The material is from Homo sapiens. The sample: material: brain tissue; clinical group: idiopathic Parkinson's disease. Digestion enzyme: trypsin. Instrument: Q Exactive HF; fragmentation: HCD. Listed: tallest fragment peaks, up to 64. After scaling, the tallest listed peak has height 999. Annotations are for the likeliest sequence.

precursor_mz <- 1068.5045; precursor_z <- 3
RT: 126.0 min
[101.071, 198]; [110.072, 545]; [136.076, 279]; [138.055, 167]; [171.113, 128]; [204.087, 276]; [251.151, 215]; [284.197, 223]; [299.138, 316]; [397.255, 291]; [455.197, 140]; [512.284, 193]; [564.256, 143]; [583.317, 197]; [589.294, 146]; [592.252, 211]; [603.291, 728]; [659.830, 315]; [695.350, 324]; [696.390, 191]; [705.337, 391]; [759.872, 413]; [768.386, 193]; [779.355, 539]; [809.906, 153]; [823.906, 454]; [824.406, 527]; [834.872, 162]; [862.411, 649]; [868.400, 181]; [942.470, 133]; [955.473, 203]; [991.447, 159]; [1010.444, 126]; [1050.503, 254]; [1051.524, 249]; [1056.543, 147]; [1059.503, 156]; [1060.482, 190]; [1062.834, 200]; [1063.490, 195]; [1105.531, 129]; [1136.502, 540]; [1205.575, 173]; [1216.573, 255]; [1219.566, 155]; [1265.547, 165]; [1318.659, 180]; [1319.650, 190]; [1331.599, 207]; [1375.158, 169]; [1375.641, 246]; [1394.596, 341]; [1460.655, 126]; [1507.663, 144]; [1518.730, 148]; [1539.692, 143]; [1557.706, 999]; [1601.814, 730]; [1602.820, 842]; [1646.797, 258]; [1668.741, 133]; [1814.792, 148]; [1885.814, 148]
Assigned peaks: y3 +HIK (397.26), y4 +D (512.28), y5 +A (583.32), y9 (1056.54), y10 +C[Carbamidomethyl] (1216.57), y11 +D (1331.60), y12 +E (1460.66), y13 +P (1557.71), y13(2+) (779.36), y15 +EQ (1814.79), y23(2+) (1375.16), b3 +YYQ (455.20), b4 +H (592.25), b5 +L (705.34), b6 +Y (868.40), b9 +SIH (1205.58), b9(2+) (603.29), b10 +L (1318.66), b10(2+) (659.83), b11(2+) +A (695.35), b12 +E (1518.73), b12(2+) (759.87), b13 +Q (1646.80), b13(2+) (823.91), y13-H2O (1539.69), y14-NH3 (1668.74), y14-NH3(2+) (834.87), y17-NH3(2+) (991.45), y18-H2O(2+) (1059.50), b8-H2O (1050.50), a2 (299.14), a4 (564.26), precursor-NH3(3+) (1062.83), internal-HL (251.15), Imm-Q (101.07), Imm-H (110.07), Imm-Y (136.08), b13(2+) 13C (824.41)
Candidate: YYQHLYSIHLAEQPEDC[Carbamidomethyl]TMQLADHIK
Match probability: 0.99
Molecular formula: C142H211N37O44S2
Precursor error: +2.0 ppm
Matched intensity: 61%
Cleavages seen: 16 of 25
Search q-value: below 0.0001
Protein: Dynactin subunit 1 (DCTN1, Q14203)
Residues: 726-751
Species: Homo sapiens
Precursor neutral mass: 3202.492 Da
Order taken from the database: Y1-Q3, S7-H9, T18-L21, H24-K26